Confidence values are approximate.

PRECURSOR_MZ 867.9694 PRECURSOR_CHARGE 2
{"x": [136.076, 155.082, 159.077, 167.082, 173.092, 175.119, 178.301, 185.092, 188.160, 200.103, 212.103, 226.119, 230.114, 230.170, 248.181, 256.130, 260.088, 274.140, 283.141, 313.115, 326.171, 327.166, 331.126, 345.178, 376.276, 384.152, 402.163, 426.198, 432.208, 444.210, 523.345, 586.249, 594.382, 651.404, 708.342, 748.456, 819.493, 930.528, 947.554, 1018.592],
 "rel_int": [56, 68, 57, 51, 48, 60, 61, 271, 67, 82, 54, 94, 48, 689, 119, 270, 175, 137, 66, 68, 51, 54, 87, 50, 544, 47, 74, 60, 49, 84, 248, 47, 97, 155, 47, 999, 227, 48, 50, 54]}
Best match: TTAASGDLAQAPGAFK(+229.16) (prob. 0.99)
Molecular formula: C73[13C]4H124N19[15N]O25
Calculated mass: 1733.9151 Da
Bonds covered: 11 of 15
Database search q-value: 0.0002
Protein match: Microtubule-associated protein 2 (Map2, P20357)
Protein positions: 1511-1526
Species: Mus musculus
Precursor neutral mass: 1733.924 Da
Order not shown by the fragments: T1-A3, G6-L8
Fragment matches: 155.082 -> internal PG, 159.077 -> internal AS, 173.092 -> internal TA, 185.092 -> b2-H2O, 200.103 -> internal AQ, 212.103 -> internal AAS-H2O, 226.119 -> internal APG, 230.114 -> internal AAS, 230.170 -> cleaved tag, 256.130 -> b3-H2O, 260.088 -> internal SGD, 274.140 -> b3, 327.166 -> b4-H2O, 331.126 -> internal ASGD, 345.178 -> b4, 376.276 -> y1, 432.208 -> b5, 523.345 -> y2, 586.249 -> b7-H2O, 594.382 -> y3, 651.404 -> y4, 748.456 -> y5, 819.493 -> y6, 930.528 -> y7-NH3, 947.554 -> y7, 1018.592 -> y8

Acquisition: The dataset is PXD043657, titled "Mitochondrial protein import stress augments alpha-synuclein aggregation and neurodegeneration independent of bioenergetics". The sample was sourced from Mus musculus. Sample conditions: material: spinal cord, Triton X-100 insoluble fraction; extract: 0.5% Triton X-100 insoluble fraction. Proteolysis was carried out with trypsin. The instrument used was Orbitrap Fusion Lumos.